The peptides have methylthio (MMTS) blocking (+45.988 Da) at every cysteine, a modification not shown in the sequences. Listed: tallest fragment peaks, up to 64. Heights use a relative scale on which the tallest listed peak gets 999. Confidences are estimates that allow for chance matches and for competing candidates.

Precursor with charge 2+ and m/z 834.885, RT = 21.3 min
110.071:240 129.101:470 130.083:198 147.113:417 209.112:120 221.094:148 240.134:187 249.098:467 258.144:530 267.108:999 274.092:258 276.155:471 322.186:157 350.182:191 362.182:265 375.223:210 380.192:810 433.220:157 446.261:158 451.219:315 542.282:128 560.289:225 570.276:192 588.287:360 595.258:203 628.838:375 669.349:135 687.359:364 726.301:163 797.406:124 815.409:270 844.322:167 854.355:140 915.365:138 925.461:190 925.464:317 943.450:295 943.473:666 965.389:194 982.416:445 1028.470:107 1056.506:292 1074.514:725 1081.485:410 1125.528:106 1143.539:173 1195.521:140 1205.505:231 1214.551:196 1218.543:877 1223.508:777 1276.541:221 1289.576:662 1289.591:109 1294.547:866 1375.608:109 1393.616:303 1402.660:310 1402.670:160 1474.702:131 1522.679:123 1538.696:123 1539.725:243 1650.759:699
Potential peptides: unidentified

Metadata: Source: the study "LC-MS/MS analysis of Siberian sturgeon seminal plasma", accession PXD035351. Organism(s): Acipenser baerii. Recorded for this sample: material: seminal plasma; treatment: LH-RH injection. The peptides come from proteins digested with trypsin. MS instrument: Orbitrap Exploris 480.